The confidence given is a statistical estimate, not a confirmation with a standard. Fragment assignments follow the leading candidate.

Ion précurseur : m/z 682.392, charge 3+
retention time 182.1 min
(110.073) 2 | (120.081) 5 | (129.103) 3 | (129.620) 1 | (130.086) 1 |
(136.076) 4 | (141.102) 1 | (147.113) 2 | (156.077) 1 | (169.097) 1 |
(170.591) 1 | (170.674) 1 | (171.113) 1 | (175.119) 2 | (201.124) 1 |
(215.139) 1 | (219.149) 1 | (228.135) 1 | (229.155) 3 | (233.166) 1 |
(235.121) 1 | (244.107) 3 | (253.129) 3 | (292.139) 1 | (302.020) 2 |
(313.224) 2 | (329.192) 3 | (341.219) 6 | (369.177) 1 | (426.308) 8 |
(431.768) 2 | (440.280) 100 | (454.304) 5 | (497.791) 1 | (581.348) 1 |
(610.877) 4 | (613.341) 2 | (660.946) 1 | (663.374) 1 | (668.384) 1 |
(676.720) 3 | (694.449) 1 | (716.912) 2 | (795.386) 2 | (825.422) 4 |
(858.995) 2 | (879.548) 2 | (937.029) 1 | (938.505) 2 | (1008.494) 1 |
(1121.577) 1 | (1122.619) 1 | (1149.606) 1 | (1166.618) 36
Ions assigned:
- 141.102: internal PA-CO
- 169.097: internal PA
- 171.113: b(2)
- 175.119: y(1)
- 329.192: y(3)
- 431.768: y(8)-NH3²⁺
- 440.280: y(8)²⁺
- 497.791: y(9)²⁺
- 581.348: y(5)-NH3
- 610.877: y(11)²⁺
- 613.341: b(6)
- 668.384: y(12)²⁺
- 676.720: precursor-NH3³⁺
- 716.912: y(13)²⁺
- 825.422: b(8)
- 858.995: b(16)²⁺
- 879.548: y(8)
- 938.505: b(9)
- 1166.618: b(11)
Match: IGATNRPDIIDPAILRPGR (confidence 0.90); alternatively IGATNRPDLLDPALLRPGR (confidence 0.10)
Leucine and isoleucine cannot be told apart here.
Share of listed intensity explained: 69%
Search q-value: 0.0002
Cleavage: one end was not made by the enzyme

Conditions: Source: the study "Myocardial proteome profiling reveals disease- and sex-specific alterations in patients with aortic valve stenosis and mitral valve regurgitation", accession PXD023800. Origin (species): Homo sapiens. Left ventricular myocardial biopsies from patients with aortic valve stenosis, mitral valve regurgitation and healthy donor hearts were profiled by label-free proteomics to find disease- and sex-specific protein changes. Individual samples were measured on an Orbitrap Fusion, and a pooled reference peptide mix from all groups was measured on a Q Exactive HF-X. The sample: run type: pooled QC; method: Q Exactive HF-X, label-free data-dependent acquisition, unfractionated. Proteins were digested with trypsin. Fragment ions were generated by HCD.